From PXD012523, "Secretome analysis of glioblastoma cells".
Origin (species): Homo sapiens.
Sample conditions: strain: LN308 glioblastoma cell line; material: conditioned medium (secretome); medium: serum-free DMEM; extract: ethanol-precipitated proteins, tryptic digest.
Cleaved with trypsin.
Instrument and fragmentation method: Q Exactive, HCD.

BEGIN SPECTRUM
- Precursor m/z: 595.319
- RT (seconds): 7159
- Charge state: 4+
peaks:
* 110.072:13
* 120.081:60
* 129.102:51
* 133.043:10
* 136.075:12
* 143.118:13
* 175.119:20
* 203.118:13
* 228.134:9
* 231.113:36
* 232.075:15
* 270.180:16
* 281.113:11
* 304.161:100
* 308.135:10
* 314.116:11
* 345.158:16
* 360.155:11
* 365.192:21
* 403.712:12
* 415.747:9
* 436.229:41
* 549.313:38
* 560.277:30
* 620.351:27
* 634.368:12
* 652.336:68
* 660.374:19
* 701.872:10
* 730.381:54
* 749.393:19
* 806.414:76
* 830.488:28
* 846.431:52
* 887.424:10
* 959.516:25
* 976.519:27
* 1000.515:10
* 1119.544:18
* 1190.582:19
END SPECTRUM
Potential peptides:
1. (cam)-VAHALAEGLGVIAC(cam)IGEKLDER (likely)
What each peak is: {"175.119": "y1 +R", "304.161": "y2 +E", "846.431": "y7", "959.516": "y8 +I", "1119.544": "y9 +C(cam)", "560.277": "y9++", "1190.582": "y10 +A", "652.336": "y11++ +I", "701.872": "y12++ +V", "730.381": "y13++ +G", "228.134": "b2 +(cam)-VA", "365.192": "b3 +H", "436.229": "b4 +A", "549.313": "b5 +L", "620.351": "b6 +A", "749.393": "b7 +E", "806.414": "b8 +G", "403.712": "b8++", "976.519": "b10 +LG", "129.102": "a1", "232.075": "internal AC(cam)", "270.180": "internal LGV", "345.158": "internal IAC(cam)", "110.072": "Imm-H", "133.043": "Imm-C(cam)"}